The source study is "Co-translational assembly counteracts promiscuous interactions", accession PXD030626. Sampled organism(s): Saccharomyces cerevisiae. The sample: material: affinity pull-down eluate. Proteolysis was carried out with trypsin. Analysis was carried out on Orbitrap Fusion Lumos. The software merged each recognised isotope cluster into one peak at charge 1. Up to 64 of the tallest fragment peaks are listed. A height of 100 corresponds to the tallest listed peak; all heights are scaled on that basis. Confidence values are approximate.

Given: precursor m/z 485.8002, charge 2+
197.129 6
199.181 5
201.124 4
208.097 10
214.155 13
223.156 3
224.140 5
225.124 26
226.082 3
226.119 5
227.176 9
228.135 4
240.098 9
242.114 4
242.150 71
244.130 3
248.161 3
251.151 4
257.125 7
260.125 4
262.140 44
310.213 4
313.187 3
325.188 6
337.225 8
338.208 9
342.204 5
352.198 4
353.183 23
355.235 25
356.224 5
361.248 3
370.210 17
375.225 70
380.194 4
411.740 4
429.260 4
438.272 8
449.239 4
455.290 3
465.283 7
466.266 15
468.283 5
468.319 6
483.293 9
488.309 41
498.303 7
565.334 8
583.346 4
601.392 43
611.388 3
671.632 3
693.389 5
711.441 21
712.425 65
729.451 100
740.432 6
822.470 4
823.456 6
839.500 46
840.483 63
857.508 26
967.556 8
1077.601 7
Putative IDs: {"LQQLILDK": 0.99}
Mods: none
Precursor mass error: -0.0 ppm
Share of listed intensity explained: 81%
From protein: ARF guanine-nucleotide exchange factor 2 (GEA2, P39993)
Residues: 1401-1408
What each peak is:
729.451	y6
242.150	b2
375.225	y3
712.425	y6-NH3
840.483	y7-NH3
839.500	y7-H2O
262.140	y2
601.392	y5
488.309	y4
225.124	b2-NH3
857.508	y7
355.235	int QLI
353.183	b3-NH3
711.441	y6-H2O
370.210	b3
466.266	b4-NH3
214.155	a2
227.176	int LI
483.293	b4
257.125	int QQ
465.283	b4-H2O
468.319	int QLIL
342.204	int ILD
199.181	int LI-CO
224.140	b2-H2O
356.224	y6-H2O++
352.198	b3-H2O
429.260	y7++
244.130	y2-H2O
455.290	int LILD